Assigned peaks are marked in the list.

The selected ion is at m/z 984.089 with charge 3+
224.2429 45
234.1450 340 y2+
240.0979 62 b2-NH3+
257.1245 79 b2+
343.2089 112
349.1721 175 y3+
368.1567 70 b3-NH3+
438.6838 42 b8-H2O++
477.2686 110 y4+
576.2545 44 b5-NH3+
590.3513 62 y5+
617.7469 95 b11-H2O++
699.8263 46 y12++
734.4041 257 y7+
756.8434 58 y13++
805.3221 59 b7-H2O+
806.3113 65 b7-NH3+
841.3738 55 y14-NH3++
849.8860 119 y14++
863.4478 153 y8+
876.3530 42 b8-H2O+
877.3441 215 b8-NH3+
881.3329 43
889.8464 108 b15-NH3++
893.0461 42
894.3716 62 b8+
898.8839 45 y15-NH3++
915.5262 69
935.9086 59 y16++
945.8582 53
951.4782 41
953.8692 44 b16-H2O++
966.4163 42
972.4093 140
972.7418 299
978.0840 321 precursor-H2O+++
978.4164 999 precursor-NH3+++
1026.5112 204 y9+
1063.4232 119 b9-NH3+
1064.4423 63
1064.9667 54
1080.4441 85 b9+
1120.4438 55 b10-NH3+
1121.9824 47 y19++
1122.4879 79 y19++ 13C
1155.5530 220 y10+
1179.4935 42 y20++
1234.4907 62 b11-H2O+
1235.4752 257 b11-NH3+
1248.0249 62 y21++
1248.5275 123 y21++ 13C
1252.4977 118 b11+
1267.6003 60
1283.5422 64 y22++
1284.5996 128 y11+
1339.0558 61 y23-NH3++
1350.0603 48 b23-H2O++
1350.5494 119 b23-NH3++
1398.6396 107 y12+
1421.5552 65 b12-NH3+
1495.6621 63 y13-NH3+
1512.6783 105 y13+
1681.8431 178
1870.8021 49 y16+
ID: QQQAHDDAWGDWNNEEYEGSLKDSK (firm)
Modified residues: none; Molecular formula: C125H176N36O48; Matched intensity: 83%; Cleavages seen: 19 of 24; Neutral mass: 2949.245 Da

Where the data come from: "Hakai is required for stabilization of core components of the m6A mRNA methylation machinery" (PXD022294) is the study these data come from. The sample originates from Drosophila melanogaster. Sample conditions: strain: S2R+; material: cells; genotype: control knockdown (lacZ dsRNA). Digestion was done with trypsin. MS2 spectra: HCD, acquired on Q Exactive Plus.